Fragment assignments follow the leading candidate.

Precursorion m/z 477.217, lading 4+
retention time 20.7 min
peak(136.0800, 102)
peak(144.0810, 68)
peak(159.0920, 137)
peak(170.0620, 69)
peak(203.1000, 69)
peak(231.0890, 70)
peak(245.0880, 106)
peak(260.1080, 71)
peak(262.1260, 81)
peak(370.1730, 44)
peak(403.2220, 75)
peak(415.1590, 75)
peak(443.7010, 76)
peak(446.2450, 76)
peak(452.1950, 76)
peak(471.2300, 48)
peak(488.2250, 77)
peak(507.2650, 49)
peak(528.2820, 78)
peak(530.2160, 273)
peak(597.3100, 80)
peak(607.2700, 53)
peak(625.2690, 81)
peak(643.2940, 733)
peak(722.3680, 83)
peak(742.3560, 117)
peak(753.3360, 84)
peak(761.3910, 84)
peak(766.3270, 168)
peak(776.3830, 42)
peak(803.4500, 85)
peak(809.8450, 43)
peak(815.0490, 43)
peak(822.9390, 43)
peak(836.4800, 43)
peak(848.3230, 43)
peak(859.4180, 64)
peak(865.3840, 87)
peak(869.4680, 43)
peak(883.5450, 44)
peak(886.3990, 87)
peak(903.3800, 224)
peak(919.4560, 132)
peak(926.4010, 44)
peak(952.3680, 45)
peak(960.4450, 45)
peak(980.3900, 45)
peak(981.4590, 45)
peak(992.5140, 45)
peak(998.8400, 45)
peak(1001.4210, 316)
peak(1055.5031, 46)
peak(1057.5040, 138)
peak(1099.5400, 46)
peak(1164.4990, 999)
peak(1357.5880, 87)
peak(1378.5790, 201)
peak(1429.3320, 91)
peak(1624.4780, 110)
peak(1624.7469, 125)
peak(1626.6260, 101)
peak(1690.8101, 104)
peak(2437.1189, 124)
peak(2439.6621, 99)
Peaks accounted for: 262.1260 [y2 +WG], 886.3990 [y7], 443.7010 [y7++], 1001.4210 [y8 +D], 1164.4990 [y9 +Y], 528.2820 [b5], 643.2940 [b6 +D], 742.3560 [b7 +V], 1378.5790 [b12], 625.2690 [b6-H2O], 488.2250 [internal-CRVE], 530.2160 [internal-PSTED], 159.0920 [W immonium]
Possible peptides:
1. LPSTEDVYDCRVEHWG: highly likely
Formula: C83H120N22O28S
Theoretical neutral mass: 1904.8363 Da
Explained intensity: 46%
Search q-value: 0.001
Species: Homo sapiens
Neutral mass: 1904.839 Da

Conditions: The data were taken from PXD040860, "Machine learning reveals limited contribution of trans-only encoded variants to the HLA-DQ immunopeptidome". Sample: Homo sapiens. Sample preparation did not include digestion with a protease. The mass spectrometer was TripleTOF 5600.